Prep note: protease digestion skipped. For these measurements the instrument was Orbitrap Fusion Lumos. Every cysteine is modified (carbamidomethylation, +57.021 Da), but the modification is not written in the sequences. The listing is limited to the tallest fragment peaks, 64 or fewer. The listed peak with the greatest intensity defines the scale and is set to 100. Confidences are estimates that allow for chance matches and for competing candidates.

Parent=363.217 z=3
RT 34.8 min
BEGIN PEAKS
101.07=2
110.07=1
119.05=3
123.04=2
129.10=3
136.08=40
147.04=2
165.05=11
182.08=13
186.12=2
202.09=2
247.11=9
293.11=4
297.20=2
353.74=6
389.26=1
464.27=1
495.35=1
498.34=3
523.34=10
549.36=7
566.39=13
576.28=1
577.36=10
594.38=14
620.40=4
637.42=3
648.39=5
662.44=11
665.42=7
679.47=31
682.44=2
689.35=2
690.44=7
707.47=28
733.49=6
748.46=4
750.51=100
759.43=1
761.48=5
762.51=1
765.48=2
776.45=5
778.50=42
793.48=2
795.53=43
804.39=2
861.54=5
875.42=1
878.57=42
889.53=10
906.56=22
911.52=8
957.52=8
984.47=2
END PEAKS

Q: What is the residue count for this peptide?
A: The peptide has 9 residues.

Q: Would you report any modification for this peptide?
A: None to report.

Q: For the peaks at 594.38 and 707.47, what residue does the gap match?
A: The separation is 113.09, consistent with leucine or isoleucine (L/I) at residue mass 113.08.

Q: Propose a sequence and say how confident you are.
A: LPRRALAQY
Estimated confidence: near certain, 99%

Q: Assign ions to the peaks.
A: 182.08 y1+, 523.34 b4+, 594.38 b5+, 707.47 b6+, 778.50 b7+, 906.56 b8+, 293.11 y2-NH3+, 957.52 y8-NH3+, 577.36 b5-NH3+, 690.44 b6-NH3+, 761.48 b7-NH3+, 889.53 b8-NH3+, 495.35 a4+, 566.39 a5+, 679.47 a6+, 750.51 a7+, 878.57 a8+, 665.42 PRRALA internal, 101.07 imm. Q, 136.08 imm. Y

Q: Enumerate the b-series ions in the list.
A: b4, b5, b6, b7 and b8.